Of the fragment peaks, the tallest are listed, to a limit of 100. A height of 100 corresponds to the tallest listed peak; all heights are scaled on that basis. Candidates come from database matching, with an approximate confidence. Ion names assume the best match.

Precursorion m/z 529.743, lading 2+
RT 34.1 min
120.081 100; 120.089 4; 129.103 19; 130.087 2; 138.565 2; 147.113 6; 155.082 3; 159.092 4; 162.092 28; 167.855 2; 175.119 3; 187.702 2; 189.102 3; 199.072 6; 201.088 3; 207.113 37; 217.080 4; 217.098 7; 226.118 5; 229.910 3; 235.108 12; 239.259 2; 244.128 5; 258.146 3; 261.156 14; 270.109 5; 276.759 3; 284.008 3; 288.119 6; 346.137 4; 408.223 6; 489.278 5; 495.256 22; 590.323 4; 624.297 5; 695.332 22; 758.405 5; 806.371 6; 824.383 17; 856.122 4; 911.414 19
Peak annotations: 120.081 is imm F, 129.103 is y1-H2O, 130.087 is y1-NH3, 147.113 is y1, 199.072 is internal-SE-H2O, 201.088 is internal-EA, 207.113 is a2, 217.080 is internal-SE, 217.098 is b2-H2O, 235.108 is b2, 244.128 is y2-NH3, 261.156 is y2, 270.109 is internal-SEA-H2O, 288.119 is internal-SEA, 346.137 is b3-H2O, 408.223 is y3, 495.256 is y4, 624.297 is y5, 695.332 is y6, 806.371 is y7-H2O, 824.383 is y7, 911.414 is y8
First choice: FSEAESFNK 0.99
Monoisotopic mass: 1057.4716 Da
From protein: Forkhead box protein S1 (FOXS1, O43638)
Position in protein: 224-232
Protein's organism: Homo sapiens
Measured neutral mass: 1057.471 Da
Residues the ladder does not order: none

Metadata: The biological material was derived from Homo sapiens. Fragmentation: HCD.